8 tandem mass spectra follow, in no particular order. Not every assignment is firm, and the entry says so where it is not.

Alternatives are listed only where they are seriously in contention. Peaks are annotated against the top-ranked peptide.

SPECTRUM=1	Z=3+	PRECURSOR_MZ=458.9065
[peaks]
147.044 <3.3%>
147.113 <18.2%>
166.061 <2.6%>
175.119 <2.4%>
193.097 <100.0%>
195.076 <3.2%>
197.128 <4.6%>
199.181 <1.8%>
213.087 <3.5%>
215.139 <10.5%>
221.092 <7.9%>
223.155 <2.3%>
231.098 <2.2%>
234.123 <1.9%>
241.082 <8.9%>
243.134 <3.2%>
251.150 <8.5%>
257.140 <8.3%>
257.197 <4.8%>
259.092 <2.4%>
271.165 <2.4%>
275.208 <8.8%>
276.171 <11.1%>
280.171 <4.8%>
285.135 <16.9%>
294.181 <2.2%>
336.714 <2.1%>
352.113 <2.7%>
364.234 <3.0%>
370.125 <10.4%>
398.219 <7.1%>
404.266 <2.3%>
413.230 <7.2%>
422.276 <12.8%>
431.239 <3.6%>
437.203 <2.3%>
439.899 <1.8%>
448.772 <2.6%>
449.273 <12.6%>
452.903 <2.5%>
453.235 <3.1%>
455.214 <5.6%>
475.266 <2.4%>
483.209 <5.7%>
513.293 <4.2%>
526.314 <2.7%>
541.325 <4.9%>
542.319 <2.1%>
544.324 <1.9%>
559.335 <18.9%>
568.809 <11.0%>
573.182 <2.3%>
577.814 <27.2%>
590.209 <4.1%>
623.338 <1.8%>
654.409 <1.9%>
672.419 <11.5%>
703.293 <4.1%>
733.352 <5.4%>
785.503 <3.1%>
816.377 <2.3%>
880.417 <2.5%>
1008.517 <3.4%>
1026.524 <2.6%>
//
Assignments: 147.113 = y1 +K, 275.208 = y2 +K, 422.276 = y3 +F, 559.335 = y4 +H, 280.171 = y4^2+, 672.419 = y5 +I, 336.714 = y5^2+, 785.503 = y6 +I, 448.772 = y7^2+ +E[Dehydrated], 513.293 = y8^2+ +E, 577.814 = y9^2+ +E, 439.899 = y10^3+ +Y, 221.092 = b2 +GY, 590.209 = b5 +EEE[Dehydrated], 703.293 = b6 +I, 816.377 = b7 +I, 257.197 = y2-H2O, 404.266 = y3-H2O, 541.325 = y4-H2O, 568.809 = y9-H2O^2+, 193.097 = a2, 452.903 = precursor-H2O^3+, 453.235 = precursor-NH3^3+, 213.087 = internal-EE[Dehydrated]-CO, 223.155 = internal-IH-CO, 231.098 = internal-EE-CO, 241.082 = internal-EE[Dehydrated], 251.150 = internal-IH, 257.140 = internal-HF-CO, 259.092 = internal-EE, 276.171 = internal-FK, 285.135 = internal-HF, 352.113 = internal-EEE[Dehydrated]-H2O, 364.234 = internal-IIH, 370.125 = internal-EEE[Dehydrated], 398.219 = internal-IHF, 413.230 = internal-HFK, 475.266 = internal-E[Dehydrated]IIH, 483.209 = internal-EEE[Dehydrated]I, 526.314 = internal-IHFK
Best match: GYEEE[Dehydrated]IIHFKK, fair / GYEE[Dehydrated]EIIHFKK, speculative
Positional isomers that this scan does not fully resolve.
Taxon: Homo sapiens
Precursor neutral mass: 1373.698 Da

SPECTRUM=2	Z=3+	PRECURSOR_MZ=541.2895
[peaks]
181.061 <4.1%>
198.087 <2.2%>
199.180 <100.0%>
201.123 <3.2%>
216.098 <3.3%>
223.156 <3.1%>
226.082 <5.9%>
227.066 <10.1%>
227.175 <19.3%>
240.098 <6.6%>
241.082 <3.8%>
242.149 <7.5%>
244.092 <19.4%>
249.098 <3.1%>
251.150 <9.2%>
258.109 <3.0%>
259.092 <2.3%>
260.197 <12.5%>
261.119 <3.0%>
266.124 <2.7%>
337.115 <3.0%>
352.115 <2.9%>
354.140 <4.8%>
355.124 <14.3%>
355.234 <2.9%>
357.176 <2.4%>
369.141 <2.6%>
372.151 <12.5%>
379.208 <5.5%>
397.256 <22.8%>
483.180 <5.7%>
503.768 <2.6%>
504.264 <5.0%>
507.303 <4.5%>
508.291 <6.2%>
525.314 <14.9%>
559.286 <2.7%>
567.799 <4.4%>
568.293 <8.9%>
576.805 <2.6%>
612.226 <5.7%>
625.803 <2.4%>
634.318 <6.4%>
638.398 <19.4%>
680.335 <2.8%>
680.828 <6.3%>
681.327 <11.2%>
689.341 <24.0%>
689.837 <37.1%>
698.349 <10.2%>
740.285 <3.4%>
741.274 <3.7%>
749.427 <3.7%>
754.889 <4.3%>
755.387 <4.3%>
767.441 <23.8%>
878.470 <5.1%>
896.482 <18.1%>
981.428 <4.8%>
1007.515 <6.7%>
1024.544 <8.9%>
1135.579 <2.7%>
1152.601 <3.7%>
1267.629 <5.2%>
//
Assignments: 260.197 = y2 +LK, 397.256 = y3 +H, 525.314 = y4 +Q, 638.398 = y5 +I, 767.441 = y6 +Q[Deamidated], 896.482 = y7 +E, 1024.544 = y8 +Q, 1152.601 = y9 +Q, 576.805 = y9^2+, 1267.629 = y10 +D, 634.318 = y10^2+, 698.349 = y11^2+ +Q, 754.889 = y12^2+ +I, 227.175 = b2 +LI, 355.234 = b3 +Q, 507.303 = y4-H2O, 508.291 = y4-NH3, 878.470 = y7-H2O, 1007.515 = y8-NH3, 503.768 = y8-H2O^2+, 504.264 = y8-NH3^2+, 1135.579 = y9-NH3, 567.799 = y9-H2O^2+, 568.293 = y9-NH3^2+, 625.803 = y10-NH3^2+, 689.341 = y11-H2O^2+, 689.837 = y11-NH3^2+, 199.180 = a2, 216.098 = internal-QD-CO, 223.156 = internal-HL-CO, 240.098 = internal-QE-H2O, 241.082 = internal-EQ[Deamidated]-H2O, 242.149 = internal-IQ, 244.092 = internal-QD, 251.150 = internal-HL, 258.109 = internal-QE, 259.092 = internal-EQ[Deamidated], 266.124 = internal-QH, 357.176 = internal-IQD, 372.151 = internal-QDQ, 379.208 = internal-IQH, 755.387 = y12^2+ isotope
Best match: LIQDQQEQ[Deamidated]IQHLK, firm
Mods: deamidation on Q8
Monoisotopic mass: 1620.8471 Da
Taxon: Homo sapiens
Precursor neutral mass: 1620.847 Da

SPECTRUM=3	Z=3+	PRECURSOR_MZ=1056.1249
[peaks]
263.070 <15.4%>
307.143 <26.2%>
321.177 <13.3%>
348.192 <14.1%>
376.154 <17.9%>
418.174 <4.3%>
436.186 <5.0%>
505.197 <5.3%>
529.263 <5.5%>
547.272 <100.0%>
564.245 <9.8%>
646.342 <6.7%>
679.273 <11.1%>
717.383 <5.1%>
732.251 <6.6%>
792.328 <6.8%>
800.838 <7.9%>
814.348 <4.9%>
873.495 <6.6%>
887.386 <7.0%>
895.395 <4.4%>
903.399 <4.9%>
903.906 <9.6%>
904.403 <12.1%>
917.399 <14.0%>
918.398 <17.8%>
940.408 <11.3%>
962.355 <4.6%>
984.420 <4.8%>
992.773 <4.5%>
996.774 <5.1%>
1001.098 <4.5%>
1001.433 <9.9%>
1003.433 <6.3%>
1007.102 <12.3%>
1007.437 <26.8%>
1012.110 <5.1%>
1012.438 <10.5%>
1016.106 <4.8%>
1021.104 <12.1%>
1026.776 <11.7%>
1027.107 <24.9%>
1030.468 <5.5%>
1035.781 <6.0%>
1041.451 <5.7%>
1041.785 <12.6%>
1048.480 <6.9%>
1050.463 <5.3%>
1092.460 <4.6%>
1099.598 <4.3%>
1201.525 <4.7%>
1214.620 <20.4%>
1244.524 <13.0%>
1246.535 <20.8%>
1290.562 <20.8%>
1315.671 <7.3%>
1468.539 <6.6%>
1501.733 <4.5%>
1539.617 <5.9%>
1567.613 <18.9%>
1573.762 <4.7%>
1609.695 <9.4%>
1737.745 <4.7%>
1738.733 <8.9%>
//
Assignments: 307.143 = y2 +C[Carbamidomethyl]K, 436.186 = y3 +E, 564.245 = y4 +Q, 679.273 = y5 +D, 1092.460 = y9, 1290.562 = y11 +PT, 348.192 = b3 +ALY, 873.495 = b7, 1099.598 = b9 +PE, 1214.620 = b10 +D, 418.174 = y3-H2O, 962.355 = y8-NH3
Best match: ALYLQQRPEDETELHPTLNADDQEC[Carbamidomethyl]K, carrying an iron(III) ion in place of three protons (+52.911 Da) at an undetermined site, tentative
Precursor neutral mass: 3165.353 Da

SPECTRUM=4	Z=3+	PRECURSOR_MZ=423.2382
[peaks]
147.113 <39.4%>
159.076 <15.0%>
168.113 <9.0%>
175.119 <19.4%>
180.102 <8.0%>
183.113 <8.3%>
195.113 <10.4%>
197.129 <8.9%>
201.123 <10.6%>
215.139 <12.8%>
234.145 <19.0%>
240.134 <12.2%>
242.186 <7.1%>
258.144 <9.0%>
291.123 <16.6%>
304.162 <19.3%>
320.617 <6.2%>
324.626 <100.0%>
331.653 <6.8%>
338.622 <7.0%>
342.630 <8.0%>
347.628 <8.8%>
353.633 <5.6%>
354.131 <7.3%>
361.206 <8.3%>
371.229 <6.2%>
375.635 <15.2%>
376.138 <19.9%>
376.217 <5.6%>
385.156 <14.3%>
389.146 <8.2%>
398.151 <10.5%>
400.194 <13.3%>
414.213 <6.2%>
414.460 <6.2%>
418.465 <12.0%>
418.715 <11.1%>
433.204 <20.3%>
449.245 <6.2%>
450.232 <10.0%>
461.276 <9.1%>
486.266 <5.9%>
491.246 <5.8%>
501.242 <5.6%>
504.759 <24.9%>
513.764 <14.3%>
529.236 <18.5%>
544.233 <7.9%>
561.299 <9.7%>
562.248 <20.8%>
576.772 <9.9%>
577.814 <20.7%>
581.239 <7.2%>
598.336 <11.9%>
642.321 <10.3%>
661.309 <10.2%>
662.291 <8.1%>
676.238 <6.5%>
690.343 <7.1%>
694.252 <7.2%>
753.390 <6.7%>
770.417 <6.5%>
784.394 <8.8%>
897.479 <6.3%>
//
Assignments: 147.113 = y1 +K, 234.145 = y2 +S, 461.276 = y4 +NL, 598.336 = y5 +H, 784.394 = y6 +E[Carbamidomethyl], 897.479 = y7 +I, 449.245 = y7^2+, 513.764 = y8^2+ +E, 577.814 = y9^2+ +K, 242.186 = b2 +LK, 371.229 = b3 +E, 561.299 = b9^2+, 504.759 = y8-H2O^2+
Best match: LKEIE[Carbamidomethyl]HNLSK, tentative / LKEIEH[Carbamidomethyl]NLSK, speculative
Positional isomers that this scan does not fully resolve.
Precursor neutral mass: 1266.693 Da

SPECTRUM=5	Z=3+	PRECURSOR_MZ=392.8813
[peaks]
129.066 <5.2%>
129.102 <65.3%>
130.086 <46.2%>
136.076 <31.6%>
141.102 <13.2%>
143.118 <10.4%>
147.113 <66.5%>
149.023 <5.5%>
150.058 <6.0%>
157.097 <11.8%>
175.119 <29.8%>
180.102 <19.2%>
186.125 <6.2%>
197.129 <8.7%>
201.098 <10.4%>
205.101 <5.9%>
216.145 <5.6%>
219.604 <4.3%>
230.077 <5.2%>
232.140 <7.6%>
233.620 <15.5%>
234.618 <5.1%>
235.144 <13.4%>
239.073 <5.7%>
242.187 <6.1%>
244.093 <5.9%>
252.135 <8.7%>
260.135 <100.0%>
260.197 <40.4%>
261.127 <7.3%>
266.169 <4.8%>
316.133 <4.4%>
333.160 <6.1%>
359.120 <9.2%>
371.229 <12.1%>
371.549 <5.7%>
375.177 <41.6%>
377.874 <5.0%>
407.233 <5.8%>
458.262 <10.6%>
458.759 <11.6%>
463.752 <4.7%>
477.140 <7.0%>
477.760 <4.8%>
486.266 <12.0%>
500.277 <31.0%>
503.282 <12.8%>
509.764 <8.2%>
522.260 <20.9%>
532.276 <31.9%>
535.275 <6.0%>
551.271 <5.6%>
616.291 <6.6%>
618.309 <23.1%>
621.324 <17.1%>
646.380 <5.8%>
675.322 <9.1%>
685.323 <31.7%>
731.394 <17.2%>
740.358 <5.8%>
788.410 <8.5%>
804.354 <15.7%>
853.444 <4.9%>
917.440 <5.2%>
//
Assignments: 147.113 = y1 +K, 260.197 = y2 +I, 503.282 = y4 +NE, 618.309 = y5 +D, 731.394 = y6 +L, 458.759 = y7^2+ +K[Carbamidomethyl], 532.276 = y8^2+ +M[Oxidation], 261.127 = b2 +IM[Oxidation], 917.440 = b7, 129.102 = y1-H2O, 130.086 = y1-NH3, 242.187 = y2-H2O, 371.229 = y3-H2O, 500.277 = y8-CH4SO^2+, 197.129 = b2-CH4SO, 853.444 = b7-CH4SO, 371.549 = precursor-CH4SO^3+, 359.120 = internal-DNE
Best match: IM[Oxidation]K[Carbamidomethyl]LDNEIK, fair
Precursor neutral mass: 1175.622 Da

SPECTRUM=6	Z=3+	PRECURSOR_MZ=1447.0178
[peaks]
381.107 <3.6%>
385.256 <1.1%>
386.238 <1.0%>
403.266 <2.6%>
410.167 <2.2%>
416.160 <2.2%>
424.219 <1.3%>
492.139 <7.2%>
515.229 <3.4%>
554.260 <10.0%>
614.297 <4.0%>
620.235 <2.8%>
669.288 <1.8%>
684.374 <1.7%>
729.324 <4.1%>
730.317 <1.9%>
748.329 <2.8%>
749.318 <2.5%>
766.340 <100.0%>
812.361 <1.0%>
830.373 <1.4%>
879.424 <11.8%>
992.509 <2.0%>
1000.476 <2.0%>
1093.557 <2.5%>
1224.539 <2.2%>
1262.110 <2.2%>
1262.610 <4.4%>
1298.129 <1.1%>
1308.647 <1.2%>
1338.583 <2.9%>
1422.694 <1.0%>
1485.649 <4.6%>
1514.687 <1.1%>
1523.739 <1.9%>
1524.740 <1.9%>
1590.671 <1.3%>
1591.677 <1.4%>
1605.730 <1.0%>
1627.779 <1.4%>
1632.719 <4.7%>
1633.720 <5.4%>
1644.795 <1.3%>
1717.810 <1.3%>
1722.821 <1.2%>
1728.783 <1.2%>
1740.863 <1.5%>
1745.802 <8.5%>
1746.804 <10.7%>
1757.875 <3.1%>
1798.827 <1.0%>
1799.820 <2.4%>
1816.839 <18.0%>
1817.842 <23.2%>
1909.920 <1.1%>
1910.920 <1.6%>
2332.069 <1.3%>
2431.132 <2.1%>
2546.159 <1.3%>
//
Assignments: 403.266 = y3 +QKK, 554.260 = y4 +C[Trioxidation], 669.288 = y5 +D, 766.340 = y6 +P, 879.424 = y7 +I, 992.509 = y8 +L, 1093.557 = y9 +T, 1308.647 = y11 +SQ, 1422.694 = y12 +N, 1523.739 = y13 +T, 1909.920 = y17, 1262.110 = y23^2+, 1224.539 = b10, 1338.583 = b11 +N, 1485.649 = b12 +F, 1632.719 = b13 +F, 1745.802 = b14 +L, 1816.839 = b15 +A, 385.256 = y3-H2O, 386.238 = y3-NH3, 748.329 = y6-H2O, 749.318 = y6-NH3, 812.361 = b7-NH3, 1728.783 = b14-NH3, 1798.827 = b15-H2O, 1799.820 = b15-NH3, 1717.810 = a14, 416.160 = internal-PGTC[Carbamidomethyl], 492.139 = internal-PDC[Trioxidation]Q, 515.229 = internal-PGTC[Carbamidomethyl]V, 614.297 = internal-PGTC[Carbamidomethyl]VV, 620.235 = internal-PDC[Trioxidation]QK, 1262.610 = y23^2+ isotope, 1524.740 = y13 isotope, 1633.720 = b13 isotope, 1746.804 = b14 isotope, 1817.842 = b15 isotope, 1910.920 = y17 isotope
Best match: LITEENEEEHNFFLAPGTC[Carbamidomethyl]VVDTGITNSQTLIPDC[Trioxidation]QKK, speculative
Precursor neutral mass: 4338.032 Da

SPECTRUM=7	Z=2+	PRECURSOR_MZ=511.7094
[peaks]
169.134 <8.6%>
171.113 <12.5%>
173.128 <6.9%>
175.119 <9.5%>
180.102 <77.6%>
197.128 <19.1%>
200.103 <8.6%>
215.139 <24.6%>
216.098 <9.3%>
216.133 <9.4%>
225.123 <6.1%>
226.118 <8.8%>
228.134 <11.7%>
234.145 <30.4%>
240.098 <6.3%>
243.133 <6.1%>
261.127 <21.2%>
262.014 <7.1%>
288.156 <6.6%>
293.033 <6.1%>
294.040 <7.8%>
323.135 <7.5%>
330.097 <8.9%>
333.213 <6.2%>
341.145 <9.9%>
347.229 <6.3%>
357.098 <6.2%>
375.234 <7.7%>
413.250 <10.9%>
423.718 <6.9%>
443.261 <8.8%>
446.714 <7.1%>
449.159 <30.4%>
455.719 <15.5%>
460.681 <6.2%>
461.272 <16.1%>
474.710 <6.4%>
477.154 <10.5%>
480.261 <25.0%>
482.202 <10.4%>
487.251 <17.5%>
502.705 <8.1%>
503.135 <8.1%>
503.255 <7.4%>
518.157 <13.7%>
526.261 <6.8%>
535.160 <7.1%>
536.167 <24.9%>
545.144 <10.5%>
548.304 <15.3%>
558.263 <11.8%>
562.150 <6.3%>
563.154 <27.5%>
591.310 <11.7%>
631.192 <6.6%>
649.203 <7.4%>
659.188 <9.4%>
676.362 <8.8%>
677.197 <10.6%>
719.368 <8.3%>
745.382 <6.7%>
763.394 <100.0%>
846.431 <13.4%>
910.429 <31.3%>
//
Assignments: 234.145 = y2 +SK, 347.229 = y3 +L, 461.272 = y4 +N, 243.133 = b2 +EI, 562.150 = b4 +E[Cation:Fe]H, 216.133 = y2-H2O, 443.261 = y4-H2O, 225.123 = b2-H2O, 215.139 = a2, 502.705 = precursor-H2O^2+
Best match: EIEHNLSK and an iron(III) ion in place of three protons (+52.911 Da), position not fixed by the fragments, tentative
Precursor neutral mass: 1021.404 Da

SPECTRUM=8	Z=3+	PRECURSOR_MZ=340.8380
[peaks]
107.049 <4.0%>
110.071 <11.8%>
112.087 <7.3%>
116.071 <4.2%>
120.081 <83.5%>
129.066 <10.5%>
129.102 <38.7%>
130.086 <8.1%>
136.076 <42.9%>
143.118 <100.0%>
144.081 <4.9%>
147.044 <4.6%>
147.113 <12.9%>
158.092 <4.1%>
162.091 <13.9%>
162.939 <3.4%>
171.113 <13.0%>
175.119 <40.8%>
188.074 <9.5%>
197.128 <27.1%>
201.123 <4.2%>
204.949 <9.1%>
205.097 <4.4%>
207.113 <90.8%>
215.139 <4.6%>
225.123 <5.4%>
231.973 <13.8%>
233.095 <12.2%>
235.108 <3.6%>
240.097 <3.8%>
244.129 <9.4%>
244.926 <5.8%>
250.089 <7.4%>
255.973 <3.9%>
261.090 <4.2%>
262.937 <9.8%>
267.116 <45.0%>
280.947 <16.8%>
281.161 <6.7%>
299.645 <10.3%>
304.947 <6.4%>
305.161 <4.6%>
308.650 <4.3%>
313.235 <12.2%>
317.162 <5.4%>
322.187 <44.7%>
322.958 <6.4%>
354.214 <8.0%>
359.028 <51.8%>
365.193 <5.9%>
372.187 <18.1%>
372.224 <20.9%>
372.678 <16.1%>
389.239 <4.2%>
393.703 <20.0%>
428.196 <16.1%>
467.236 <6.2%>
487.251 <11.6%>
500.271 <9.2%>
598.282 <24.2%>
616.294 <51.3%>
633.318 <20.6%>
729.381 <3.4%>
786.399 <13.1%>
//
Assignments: 147.113 = y1 +K, 244.129 = y2 +D[Dehydrated], 372.224 = y3 +K, 487.251 = y4 +D, 616.294 = y5 +E, 308.650 = y5^2+, 729.381 = y6 +I, 365.193 = y6^2+, 786.399 = y7 +G, 393.703 = y7^2+, 467.236 = y8^2+ +F, 235.108 = b2 +SF, 129.102 = y1-H2O, 130.086 = y1-NH3, 354.214 = y3-H2O, 598.282 = y5-H2O, 299.645 = y5-H2O^2+, 207.113 = a2, 120.081 = immonium F
Best match: SFGIEDKD[Dehydrated]K, good
Mods: dehydration on D8
Monoisotopic mass: 1019.4924 Da
Taxon: Homo sapiens
Precursor neutral mass: 1019.492 Da

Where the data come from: Species: Homo sapiens. Crosslinking mass spectrometry of purified recombinant human MRE11-RAD50-NBS1 (MRN) complex bound to DNA in the presence of ATM, to support cryo-EM structural models of DNA end sensing. One crosslinked gel sample was injected twice with two stepped collision energy settings. Enzyme used for proteolysis: trypsin. The instrument was Orbitrap Exploris 480. Where isotope peaks gave a fragment's charge, it was converted to its singly charged m/z.